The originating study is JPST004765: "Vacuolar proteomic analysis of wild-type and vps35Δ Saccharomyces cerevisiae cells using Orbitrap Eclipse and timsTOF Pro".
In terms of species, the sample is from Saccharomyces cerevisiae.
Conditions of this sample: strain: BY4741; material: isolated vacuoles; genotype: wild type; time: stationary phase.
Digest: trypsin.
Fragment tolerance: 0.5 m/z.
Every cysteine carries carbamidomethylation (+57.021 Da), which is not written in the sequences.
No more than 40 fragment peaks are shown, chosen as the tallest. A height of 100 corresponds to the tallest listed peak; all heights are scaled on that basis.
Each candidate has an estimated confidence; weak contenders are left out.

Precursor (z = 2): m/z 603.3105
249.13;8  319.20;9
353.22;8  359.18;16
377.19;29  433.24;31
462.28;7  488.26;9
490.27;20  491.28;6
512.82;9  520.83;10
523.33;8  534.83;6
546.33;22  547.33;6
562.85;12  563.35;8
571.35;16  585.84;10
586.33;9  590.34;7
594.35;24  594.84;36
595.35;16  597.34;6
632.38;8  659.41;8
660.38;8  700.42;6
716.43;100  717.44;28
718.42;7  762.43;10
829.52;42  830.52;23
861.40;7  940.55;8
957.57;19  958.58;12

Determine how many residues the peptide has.
11 residues in total.

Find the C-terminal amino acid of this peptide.
K = lysine.

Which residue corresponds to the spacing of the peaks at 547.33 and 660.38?
For a gap of 113.05, the match is leucine or isoleucine (L/I), with residue mass 113.08.

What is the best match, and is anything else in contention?
M[Oxidation]TQLGLLNDGK
Certainty: 99%
Other candidates: none in contention

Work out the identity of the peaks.
249.13 b2
319.20 y3
359.18 b3-H2O
377.19 b3
433.24 y4
462.28 a4
490.27 b4
491.28 b4 M+1
520.83 y10-H2O^2
546.33 y5
547.33 b5
594.35 prec-H2O^2
632.38 a6
659.41 y6
660.38 b6
716.43 y7
717.44 y7 M+1
829.52 y8
830.52 y8 M+1
940.55 y9-NH3
957.57 y9
958.58 y9 M+1

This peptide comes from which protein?
Inclusion body clearance protein IML2 (IML2, P47031), residues 506 to 516.

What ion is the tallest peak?
The annotation at m/z 716.43 is y7, which stands for the last 7 residues (GLLNDGK), charge 1+.